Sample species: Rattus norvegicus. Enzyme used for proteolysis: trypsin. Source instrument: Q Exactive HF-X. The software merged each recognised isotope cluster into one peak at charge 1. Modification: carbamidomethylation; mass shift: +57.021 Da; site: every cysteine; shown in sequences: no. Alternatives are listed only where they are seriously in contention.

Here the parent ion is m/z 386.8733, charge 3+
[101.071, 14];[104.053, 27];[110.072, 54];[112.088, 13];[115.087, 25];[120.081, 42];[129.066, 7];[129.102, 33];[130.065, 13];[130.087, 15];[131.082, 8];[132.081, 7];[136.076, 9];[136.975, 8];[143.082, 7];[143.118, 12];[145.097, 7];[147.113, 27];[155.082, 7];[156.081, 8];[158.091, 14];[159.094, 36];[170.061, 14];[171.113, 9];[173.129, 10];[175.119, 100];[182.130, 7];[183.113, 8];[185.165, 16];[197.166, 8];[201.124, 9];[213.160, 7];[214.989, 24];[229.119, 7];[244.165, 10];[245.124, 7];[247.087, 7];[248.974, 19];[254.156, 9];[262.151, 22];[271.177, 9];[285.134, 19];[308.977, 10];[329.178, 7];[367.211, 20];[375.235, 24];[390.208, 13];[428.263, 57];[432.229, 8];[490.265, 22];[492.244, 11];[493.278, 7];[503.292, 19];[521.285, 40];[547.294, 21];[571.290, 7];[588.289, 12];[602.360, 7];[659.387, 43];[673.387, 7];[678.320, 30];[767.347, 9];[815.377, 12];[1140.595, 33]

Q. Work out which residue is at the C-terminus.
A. Arginine [R].

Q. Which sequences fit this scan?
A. QVRPGMDLSR [high]

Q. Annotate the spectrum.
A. 101.071 = a1 | 104.053 = immonium M | 112.088 = immonium R-NH3 | 158.091 = y1-NH3 | 175.119 = y1 | 245.124 = y2-NH3 | 262.151 = y2 | 367.211 = b3-NH3 | 375.235 = y3 | 490.265 = y4 | 521.285 = b5-NH3 | 678.320 = y6 | 767.347 = b7-NH3